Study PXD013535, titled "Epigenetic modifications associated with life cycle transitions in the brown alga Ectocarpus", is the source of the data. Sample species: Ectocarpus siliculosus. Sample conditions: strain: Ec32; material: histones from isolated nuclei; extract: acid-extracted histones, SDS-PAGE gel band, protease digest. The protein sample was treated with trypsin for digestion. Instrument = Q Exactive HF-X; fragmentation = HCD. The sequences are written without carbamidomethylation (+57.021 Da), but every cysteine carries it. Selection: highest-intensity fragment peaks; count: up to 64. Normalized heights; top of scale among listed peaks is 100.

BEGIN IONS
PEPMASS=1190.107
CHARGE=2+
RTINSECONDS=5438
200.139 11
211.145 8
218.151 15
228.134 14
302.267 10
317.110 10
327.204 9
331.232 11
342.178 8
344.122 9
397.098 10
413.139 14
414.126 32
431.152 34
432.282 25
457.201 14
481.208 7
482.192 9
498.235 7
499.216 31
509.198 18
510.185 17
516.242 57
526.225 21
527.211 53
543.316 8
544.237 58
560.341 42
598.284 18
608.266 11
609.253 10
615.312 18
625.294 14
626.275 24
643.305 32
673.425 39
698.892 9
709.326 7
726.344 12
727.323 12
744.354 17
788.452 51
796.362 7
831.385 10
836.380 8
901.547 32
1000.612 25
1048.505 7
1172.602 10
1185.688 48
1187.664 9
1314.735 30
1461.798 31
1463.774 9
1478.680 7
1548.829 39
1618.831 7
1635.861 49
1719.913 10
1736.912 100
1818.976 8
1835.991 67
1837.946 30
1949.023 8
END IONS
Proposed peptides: {"SN(+0.98)NNIVTSSFEGQVIDIQTLAK": "possible, 60%", "SNN(+0.98)NIVTSSFEGQVIDIQTLAK": "possible, 40%"}
Protein match: Cytochrome f (petA, D1J7B1)
Organism: Ectocarpus siliculosus
Fragment matches (first sequence): 200.139 = y2-H2O; 218.151 = y2; 228.134 = internal NI; 317.110 = b3; 327.204 = internal NIV; 331.232 = y3; 342.178 = internal NNI; 344.122 = internal N(+0.98)NN; 413.139 = b4-H2O; 414.126 = b4-NH3; 431.152 = b4; 432.282 = y4; 516.242 = a5; 526.225 = b5-H2O; 527.211 = b5-NH3; 543.316 = y5-NH3; 544.237 = b5; 560.341 = y5; 615.312 = a6; 625.294 = b6-H2O; 626.275 = b6-NH3; 643.305 = b6; 673.425 = y6; 726.344 = b7-H2O; 727.323 = b7-NH3; 744.354 = b7; 788.452 = y7; 831.385 = b8; 1000.612 = y9; 1185.688 = y11; 1314.735 = y12; 1461.798 = y13; 1478.680 = b14; 1548.829 = y14; 1618.831 = y15-NH3; 1635.861 = y15; 1736.912 = y16; 1835.991 = y17